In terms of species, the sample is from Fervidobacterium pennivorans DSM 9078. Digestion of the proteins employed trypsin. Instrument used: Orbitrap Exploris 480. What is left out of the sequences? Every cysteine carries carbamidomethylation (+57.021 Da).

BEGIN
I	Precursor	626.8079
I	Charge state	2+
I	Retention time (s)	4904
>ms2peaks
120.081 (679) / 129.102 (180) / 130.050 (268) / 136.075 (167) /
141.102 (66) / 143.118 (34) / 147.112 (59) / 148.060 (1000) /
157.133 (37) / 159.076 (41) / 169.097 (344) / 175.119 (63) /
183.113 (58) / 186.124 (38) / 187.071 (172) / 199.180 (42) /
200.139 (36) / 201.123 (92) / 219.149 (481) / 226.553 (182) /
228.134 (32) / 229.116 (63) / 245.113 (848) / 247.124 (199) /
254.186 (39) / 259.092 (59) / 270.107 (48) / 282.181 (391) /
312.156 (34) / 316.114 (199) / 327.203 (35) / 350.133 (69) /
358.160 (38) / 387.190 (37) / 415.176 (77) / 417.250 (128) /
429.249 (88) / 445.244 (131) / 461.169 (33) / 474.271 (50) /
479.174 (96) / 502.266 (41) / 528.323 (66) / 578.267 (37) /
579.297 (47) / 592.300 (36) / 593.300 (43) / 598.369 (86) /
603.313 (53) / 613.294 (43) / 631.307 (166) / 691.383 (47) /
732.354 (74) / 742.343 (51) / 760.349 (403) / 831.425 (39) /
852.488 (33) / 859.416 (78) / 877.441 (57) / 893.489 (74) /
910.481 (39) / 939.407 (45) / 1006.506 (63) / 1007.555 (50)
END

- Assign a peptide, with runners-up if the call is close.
  #1 FVPALYGEEVE 0.99

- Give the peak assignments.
  y1 (148.060), imm(F) (120.081), a2 (219.149), int(PAL) (282.181), y1-18 (130.050), int(GEE) (316.114), imm(Y) (136.075), int(PALYGE) (631.307), int(PALY) (445.244), int(YGE) (350.133), b5 (528.323), b9 (1006.506), y2-18 (229.116), b8 (877.441), b6 (691.383), int(PALYG) (502.266), y3-18 (358.160)

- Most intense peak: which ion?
  The peak at m/z 148.060 is y1: the last residue (E), charge 1+.

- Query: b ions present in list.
  b5, b6, b8 and b9.

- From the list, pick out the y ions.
  y1.